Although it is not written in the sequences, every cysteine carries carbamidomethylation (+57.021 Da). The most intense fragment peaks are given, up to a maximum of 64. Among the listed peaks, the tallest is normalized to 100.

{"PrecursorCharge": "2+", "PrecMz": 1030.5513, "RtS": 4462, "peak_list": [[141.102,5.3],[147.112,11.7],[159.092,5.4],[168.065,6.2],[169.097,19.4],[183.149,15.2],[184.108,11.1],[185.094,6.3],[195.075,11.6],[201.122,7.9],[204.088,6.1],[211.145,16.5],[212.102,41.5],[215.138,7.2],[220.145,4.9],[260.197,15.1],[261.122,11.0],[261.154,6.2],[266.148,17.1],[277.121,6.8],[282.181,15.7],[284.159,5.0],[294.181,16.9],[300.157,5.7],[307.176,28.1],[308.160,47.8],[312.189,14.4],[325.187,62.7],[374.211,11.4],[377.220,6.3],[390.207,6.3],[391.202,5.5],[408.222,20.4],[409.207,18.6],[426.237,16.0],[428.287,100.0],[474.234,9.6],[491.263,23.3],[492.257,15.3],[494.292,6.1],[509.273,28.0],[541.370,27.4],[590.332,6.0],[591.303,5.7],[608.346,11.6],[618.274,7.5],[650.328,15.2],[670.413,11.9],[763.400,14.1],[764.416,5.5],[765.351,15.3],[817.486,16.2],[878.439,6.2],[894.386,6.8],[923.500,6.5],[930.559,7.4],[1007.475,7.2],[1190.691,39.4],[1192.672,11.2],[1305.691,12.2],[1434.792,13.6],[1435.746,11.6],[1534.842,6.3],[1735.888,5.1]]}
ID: NPLTTVEDPYLFELPALK
Confidence: 99%
Theoretical neutral mass: 2059.0878 Da
Intensity explained: 71%
Protein: Leucine-rich repeat-containing protein 37B (LRRC37B, Q96QE4)
Location: 664-681
Precursor neutral mass: 2059.088 Da
Order not shown by the fragments: N1-P2, T5-E7, P9-Y10, P15-A16
Interpreted peaks: 141.102 is int(PA-CO), 147.112 is y1, 169.097 is int(PA), 183.149 is int(PL-CO), 184.108 is a2, 195.075 is b2-NH3, 201.122 is int(TV), 211.145 is int(PL), 212.102 is b2, 215.138 is int(LT), 260.197 is y2, 261.122 is int(PY), 282.181 is int(LPA), 294.181 is int(PLT-H2O), 307.176 is b3-H2O, 308.160 is b3-NH3, 312.189 is int(PLT), 325.187 is b3, 408.222 is b4-H2O, 409.207 is b4-NH3, 426.237 is b4, 428.287 is y4, 509.273 is b5-H2O, 541.370 is y5, 608.346 is b6-H2O, 670.413 is y6, 763.400 is int(PYLFEL), 817.486 is y7, 930.559 is y8, 1190.691 is y10, 1305.691 is y11

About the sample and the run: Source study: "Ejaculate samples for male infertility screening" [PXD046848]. Derived from Homo sapiens. Experimental condition: material: seminal plasma; clinical group: healthy normozoospermic fertile. Proteins were digested with trypsin. The mass spectrometer used for acquisition was Q Exactive HF.